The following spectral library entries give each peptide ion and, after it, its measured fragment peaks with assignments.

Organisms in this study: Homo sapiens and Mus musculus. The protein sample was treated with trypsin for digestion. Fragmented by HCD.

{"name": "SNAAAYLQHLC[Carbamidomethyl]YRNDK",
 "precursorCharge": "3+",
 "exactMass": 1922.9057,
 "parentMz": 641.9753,
 "peaks": [[101.071, 9, "Q immonium"], [110.072, 26, "H immonium"], [115.050, 18], [115.087, 6, "int. AA-28"], [120.081, 7], [129.102, 13, "y1-18"], [130.086, 6, "y1-17"], [136.076, 46, "Y immonium"], [143.081, 9, "int. AA"], [147.113, 8, "y1"], [157.061, 25], [158.092, 6, "int. NA-28"], [167.045, 9], [169.097, 6], [174.087, 11, "a2"], [175.119, 5], [185.056, 20, "b2-17"], [186.087, 5, "int. NA"], [186.124, 6], [201.123, 7], [202.082, 100, "b2"], [207.113, 13, "int. AY-28"], [214.119, 13, "int. AAA"], [216.114, 5], [223.155, 5, "int. HL-28"], [228.098, 25], [229.118, 5], [235.107, 16, "int. AY"], [242.149, 6, "int. LQ"], [246.108, 6], [249.099, 6], [249.160, 8], [251.150, 8, "int. HL"], [255.109, 5, "b3-18"], [256.092, 15, "b3-17"], [273.119, 42, "b3"], [299.135, 37], [306.145, 13, "int. AAY"], [319.106, 7], [327.129, 15, "b4-17"], [344.155, 7, "b4"], [348.192, 7, "int. AYL"], [349.187, 6], [377.182, 6, "int. AAAY"], [379.210, 6, "int. LQH"], [398.166, 5, "b5-17"], [532.284, 6, "y4"], [553.263, 10, "y8^2+"], [608.782, 8, "y9-17^2+"], [673.835, 8, "y10^2+"], [695.347, 8, "y5"], [755.370, 15, "y11^2+"], [790.885, 16, "y12^2+"], [826.405, 11, "y13^2+"], [840.363, 5], [852.449, 6], [855.377, 24, "y6"], [861.922, 8, "y14^2+"], [968.460, 23, "y7"], [977.422, 6], [1088.484, 5, "y8-17"], [1105.519, 32, "y8"], [1216.560, 5, "y9-17"], [1233.583, 10, "y9"]]}
Estimated confidence: 0.99

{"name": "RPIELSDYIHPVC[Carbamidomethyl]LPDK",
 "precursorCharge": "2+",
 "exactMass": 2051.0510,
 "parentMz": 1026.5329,
 "peaks": [[110.072, 45, "H immonium"], [129.102, 7, "y1-18"], [130.086, 5, "y1-17"], [136.075, 9, "Y immonium"], [147.113, 14, "y1"], [157.108, 11], [169.133, 11, "int. PV-28"], [197.128, 12, "int. PV"], [213.087, 8, "int. PD"], [231.098, 5], [235.119, 7, "int. HP"], [246.126, 7, "int. C[Carbamidomethyl]L-28"], [254.161, 6, "b2"], [262.139, 13, "y2"], [266.150, 10], [274.122, 6, "int. C[Carbamidomethyl]L"], [316.177, 5], [329.163, 5], [341.182, 13, "y3-18"], [357.158, 54, "int. PVC[Carbamidomethyl]"], [359.192, 83, "y3"], [379.234, 12], [442.248, 10], [470.243, 25, "int. PVC[Carbamidomethyl]L"], [472.277, 22, "y4"], [496.288, 9, "b4"], [607.301, 5], [612.821, 36, "b10^2+"], [632.306, 37, "y5"], [661.349, 9, "b11^2+"], [682.324, 7, "int. PVC[Carbamidomethyl]LPD"], [696.885, 11], [710.881, 18, "b12^2+"], [731.373, 5, "y6"], [745.392, 17], [776.900, 15], [782.385, 5, "b13-17^2+"], [790.897, 38, "b13^2+"], [793.421, 5, "b7-18"], [794.403, 8, "b7-17"], [801.933, 12], [811.429, 59, "b7"], [828.427, 78, "y7"], [833.441, 11], [847.439, 21, "b14^2+"], [947.479, 6, "y8-18"], [953.479, 14, "b16^2+"], [962.484, 6], [965.487, 13, "y8"], [974.493, 17, "b8"], [1017.527, 15, "p-18^2+"], [1059.582, 21, "a9"], [1087.577, 54, "b9"], [1180.636, 9], [1196.641, 25, "a10"], [1206.627, 8, "b10-18"], [1207.614, 12, "b10-17"], [1224.636, 100, "b10"], [1241.635, 10, "y10"], [1392.768, 12, "a12"], [1420.761, 12, "b12"], [1489.779, 7], [1665.885, 9, "a14"], [1693.878, 9, "b14"]]}
Estimated confidence: 0.99

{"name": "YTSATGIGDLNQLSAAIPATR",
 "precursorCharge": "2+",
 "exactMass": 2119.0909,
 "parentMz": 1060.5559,
 "peaks": [[101.071, 2, "Q immonium"], [110.072, 3], [120.081, 6], [129.103, 3], [136.076, 14, "Y immonium"], [141.102, 2], [143.118, 3], [159.091, 3], [175.119, 9, "y1"], [187.144, 11], [192.102, 3], [215.139, 3], [237.123, 5, "a2"], [242.114, 4], [244.165, 5], [247.108, 4, "b2-18"], [261.156, 8], [265.118, 5, "b2"], [272.160, 3, "int. TGI"], [273.156, 7], [276.167, 3, "y2"], [299.134, 4], [318.177, 11], [334.140, 7, "b3-18"], [343.162, 4, "int. DLN"], [389.214, 5], [401.216, 4], [402.124, 3], [405.176, 4, "b4-18"], [412.220, 3], [427.232, 5, "y4-17"], [444.257, 100, "y4"], [446.234, 5], [502.263, 4], [506.224, 3, "b5-18"], [545.234, 3], [547.285, 6], [557.343, 11, "y5"], [563.244, 4, "b6-18"], [581.256, 3, "b6"], [628.380, 9, "y6"], [631.304, 2], [658.316, 3], [666.344, 3, "a7"], [676.328, 6, "b7-18"], [694.344, 3, "b7"], [699.416, 9, "y7"], [718.338, 5], [763.358, 6], [786.448, 19, "y8"], [853.415, 3], [865.405, 3], [899.533, 11, "y9"], [910.425, 4], [1027.594, 7, "y10"], [1057.490, 2], [1141.635, 12, "y11"], [1254.724, 9, "y12"], [1369.746, 5, "y13"], [1426.767, 32, "y14"], [1539.847, 4, "y15"], [1596.874, 9, "y16"], [1598.858, 2], [1697.916, 4, "y17"]]}
Estimated confidence: 0.99